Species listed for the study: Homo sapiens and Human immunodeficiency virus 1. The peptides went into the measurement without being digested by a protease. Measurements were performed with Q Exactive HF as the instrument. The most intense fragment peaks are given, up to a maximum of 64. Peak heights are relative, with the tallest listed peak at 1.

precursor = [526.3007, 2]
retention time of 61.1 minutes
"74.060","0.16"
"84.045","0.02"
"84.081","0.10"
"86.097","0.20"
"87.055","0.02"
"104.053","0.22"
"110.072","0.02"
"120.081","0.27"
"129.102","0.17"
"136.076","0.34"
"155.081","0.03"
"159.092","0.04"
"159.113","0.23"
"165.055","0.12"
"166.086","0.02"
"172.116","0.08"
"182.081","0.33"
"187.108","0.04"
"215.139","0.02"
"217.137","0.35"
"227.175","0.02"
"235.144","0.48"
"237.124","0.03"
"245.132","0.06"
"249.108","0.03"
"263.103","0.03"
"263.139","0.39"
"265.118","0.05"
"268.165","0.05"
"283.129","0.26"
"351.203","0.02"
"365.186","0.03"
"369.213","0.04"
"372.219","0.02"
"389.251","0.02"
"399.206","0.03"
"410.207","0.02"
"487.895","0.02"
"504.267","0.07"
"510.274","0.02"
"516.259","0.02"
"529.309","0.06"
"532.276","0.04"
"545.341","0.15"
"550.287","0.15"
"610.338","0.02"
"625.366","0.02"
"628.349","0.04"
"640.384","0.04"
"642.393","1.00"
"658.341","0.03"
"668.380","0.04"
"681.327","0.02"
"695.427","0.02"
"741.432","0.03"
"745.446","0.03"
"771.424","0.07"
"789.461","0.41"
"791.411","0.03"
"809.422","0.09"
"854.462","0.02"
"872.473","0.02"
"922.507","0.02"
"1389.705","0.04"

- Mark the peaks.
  [(74.060, "immonium T"), (86.097, "immonium L/I"), (120.081, "immonium F"), (136.076, "immonium Y"), (155.081, "PG internal"), (235.144, "a2"), (263.139, "b2"), (389.251, "y3"), (410.207, "b3"), (545.341, "y5"), (625.366, "y6-NH3"), (642.393, "y6"), (789.461, "y7")]

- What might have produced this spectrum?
  YVFPGVTRL (0.99)

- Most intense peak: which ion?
  m/z 642.393 is due to y6, that is, the last 6 residues (PGVTRL), charge 1+.

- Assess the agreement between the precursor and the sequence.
  The error is +0.6 ppm relative to the theoretical m/z of 526.3004.

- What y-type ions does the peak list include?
  y3, y5, y6 and y7.